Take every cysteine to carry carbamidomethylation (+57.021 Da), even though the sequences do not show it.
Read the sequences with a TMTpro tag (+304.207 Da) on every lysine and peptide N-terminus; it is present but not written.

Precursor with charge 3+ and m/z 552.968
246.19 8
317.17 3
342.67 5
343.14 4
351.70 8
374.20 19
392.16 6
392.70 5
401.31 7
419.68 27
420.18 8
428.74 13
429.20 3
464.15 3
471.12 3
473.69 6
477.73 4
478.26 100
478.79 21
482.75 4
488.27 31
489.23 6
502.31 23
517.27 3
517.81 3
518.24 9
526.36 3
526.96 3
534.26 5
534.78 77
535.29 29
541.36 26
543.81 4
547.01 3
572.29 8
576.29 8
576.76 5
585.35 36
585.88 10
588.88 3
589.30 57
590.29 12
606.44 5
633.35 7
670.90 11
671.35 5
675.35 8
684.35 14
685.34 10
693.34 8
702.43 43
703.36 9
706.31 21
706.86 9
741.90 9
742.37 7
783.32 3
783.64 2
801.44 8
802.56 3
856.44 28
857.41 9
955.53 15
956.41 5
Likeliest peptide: ETASYVLTNGAAR
P(correct): 99%
Other contenders: -
Modified residues: only the fixed ones
Elemental formula: C65[13C]7H118N18[15N]2O24
Explained intensity: 72%
Precursor neutral mass: 1655.882 Da
Order not fixed by the main ion series: E1-T2
Interpreted peaks: 246.19 (y2), 317.17 (y3), 351.70 (y7^2+), 374.20 (y4), 401.31 (y8^2+), 478.26 (b6^2+), 482.75 (y9^2+), 488.27 (y5), 489.23 (y5 13C), 534.78 (b7^2+), 535.29 (b2), 572.29 (y6-NH3), 576.29 (b8-H2O^2+), 585.35 (b8^2+), 589.30 (y6), 590.29 (y6 13C), 606.44 (b3), 633.35 (b9-H2O^2+), 670.90 (b10^2+), 675.35 (b4-H2O), 684.35 (y7-H2O), 693.34 (b4), 702.43 (y7), 703.36 (y7 13C), 706.31 (b11^2+), 741.90 (b12^2+), 801.44 (y8), 802.56 (y8 13C), 856.44 (b5), 857.41 (b5 13C), 955.53 (b6), 956.41 (b6 13C)

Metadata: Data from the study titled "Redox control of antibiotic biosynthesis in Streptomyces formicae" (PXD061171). Organism: Streptomyces formicae. Sample details: material: whole-cell biomass; medium: SFM agar; time: 5 days growth. Peptides were generated by digestion with trypsin. Instrument: Orbitrap Eclipse (fragmentation by CID). Fragments were measured at unit resolution, so match them within 0.5 m/z.